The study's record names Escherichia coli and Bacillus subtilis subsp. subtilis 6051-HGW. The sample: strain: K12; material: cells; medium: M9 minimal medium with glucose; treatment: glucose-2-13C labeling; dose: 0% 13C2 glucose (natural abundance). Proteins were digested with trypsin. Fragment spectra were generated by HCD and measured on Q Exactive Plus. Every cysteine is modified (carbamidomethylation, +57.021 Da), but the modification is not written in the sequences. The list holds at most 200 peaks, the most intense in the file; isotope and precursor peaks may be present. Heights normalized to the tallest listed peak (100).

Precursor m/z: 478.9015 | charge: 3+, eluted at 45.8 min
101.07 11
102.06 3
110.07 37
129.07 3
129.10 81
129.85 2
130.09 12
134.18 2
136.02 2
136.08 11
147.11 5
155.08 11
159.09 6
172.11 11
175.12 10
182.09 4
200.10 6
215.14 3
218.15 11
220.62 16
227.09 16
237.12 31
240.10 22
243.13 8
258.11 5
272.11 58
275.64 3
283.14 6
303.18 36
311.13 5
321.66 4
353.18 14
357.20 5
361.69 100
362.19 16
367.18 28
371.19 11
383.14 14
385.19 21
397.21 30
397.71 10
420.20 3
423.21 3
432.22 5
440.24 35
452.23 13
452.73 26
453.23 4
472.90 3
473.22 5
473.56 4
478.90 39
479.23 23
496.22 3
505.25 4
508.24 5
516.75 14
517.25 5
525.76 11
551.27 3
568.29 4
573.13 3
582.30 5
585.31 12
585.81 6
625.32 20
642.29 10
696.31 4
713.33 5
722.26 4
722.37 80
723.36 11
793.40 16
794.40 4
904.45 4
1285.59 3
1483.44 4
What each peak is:
175.12,y1
440.24,y4
220.62,y4++
642.29,y6
713.33,y7
722.37,b6
361.69,b6++
793.40,b7
397.21,b7++
423.21,y4-NH3
696.31,y7-NH3
353.18,b6-NH3++
472.90,precursor-H2O+++
473.22,precursor-NH3+++
478.90,precursor+++
110.07,immonium H
362.19,b6++ M+1
397.71,b7++ M+1
473.56,precursor-NH3+++ M+1
794.40,b7 M+1
Ranking:
  ARM(ox)TVFASDGHAR [0.90]
PTMs: oxidation on M3
Molecular formula: C59H95N21O19S
Monoisotopic mass: 1433.6834 Da
Precursor error: -0.5 ppm
Cleavages seen: 4 of 12
From protein: Oxalate decarboxylase OxdC (oxdC, O34714)
Residues the ladder does not order: A1-F6, S8-D9, G10-A12